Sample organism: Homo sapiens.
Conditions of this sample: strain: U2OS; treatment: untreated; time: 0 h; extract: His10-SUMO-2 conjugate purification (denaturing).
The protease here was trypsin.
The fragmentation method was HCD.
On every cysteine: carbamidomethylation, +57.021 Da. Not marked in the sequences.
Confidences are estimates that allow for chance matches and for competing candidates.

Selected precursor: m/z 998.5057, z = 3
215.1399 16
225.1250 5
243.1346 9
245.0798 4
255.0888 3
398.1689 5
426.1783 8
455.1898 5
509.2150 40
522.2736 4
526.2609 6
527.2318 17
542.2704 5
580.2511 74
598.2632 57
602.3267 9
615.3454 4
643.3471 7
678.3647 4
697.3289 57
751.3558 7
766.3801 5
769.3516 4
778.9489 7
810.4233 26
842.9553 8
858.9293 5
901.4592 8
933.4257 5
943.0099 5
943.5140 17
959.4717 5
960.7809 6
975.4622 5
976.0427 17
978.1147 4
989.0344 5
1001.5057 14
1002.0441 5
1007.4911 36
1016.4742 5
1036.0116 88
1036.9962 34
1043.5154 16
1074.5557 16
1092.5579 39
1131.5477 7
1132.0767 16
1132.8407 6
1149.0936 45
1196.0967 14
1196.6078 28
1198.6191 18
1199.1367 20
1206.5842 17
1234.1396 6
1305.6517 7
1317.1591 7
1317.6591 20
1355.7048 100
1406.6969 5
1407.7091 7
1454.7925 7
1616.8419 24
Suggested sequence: [-17.0265]-QWQTAVIIGPDGQPLTVYPCHICTKK 99%
Chemical formula: C135H209N35O38S2 | Monoisotopic mass: 2992.4939 Da | Precursor mass error: +0.5 ppm | Protein match: Zinc finger protein 711 (ZNF711, Q9Y462) | Organism: Homo sapiens | Order taken from the database: Q1-Q3, P10-D11, G12-Q13, P14-L15, P19-K26
Peak identities:
mz,ion
215.1399,internal-LT
398.1689,internal-PDGQ
426.1783,b3
509.2150,b4-18
527.2318,b4
580.2511,b5-18
598.2632,b5
697.3289,b6
810.4233,b7
901.4592,y15(2+)
1007.4911,y17(2+)
1036.0116,y18(2+)
1043.5154,y8
1092.5579,y19(2+)
1149.0936,y20(2+)
1198.6191,y21(2+)
1206.5842,y9
1234.1396,y22(2+)
1305.6517,y10
1406.6969,y11
1407.7091,y11 isotope
1616.8419,y13